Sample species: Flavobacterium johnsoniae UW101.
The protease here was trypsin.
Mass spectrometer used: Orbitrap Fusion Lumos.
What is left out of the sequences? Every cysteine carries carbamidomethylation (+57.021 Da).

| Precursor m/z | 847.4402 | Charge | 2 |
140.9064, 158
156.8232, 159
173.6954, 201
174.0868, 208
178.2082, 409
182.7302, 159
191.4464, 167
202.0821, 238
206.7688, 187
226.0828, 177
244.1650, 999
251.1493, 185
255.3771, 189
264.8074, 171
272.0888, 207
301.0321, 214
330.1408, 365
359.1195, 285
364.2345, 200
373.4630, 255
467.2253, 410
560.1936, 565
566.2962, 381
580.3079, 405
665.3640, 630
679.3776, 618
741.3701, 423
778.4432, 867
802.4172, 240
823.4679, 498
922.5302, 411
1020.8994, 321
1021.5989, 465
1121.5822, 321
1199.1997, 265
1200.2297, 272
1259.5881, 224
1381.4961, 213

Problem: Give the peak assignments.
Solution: {"244.1650": "y2", "823.4679": "y7", "922.5302": "y8", "1021.5989": "y9", "202.0821": "b2", "330.1408": "b3", "560.1936": "b5", "174.0868": "a2", "359.1195": "int QDD", "364.2345": "int LHI", "467.2253": "int SELH"}

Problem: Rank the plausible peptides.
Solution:
* NSQDDIVVSELHIPK, probability 99%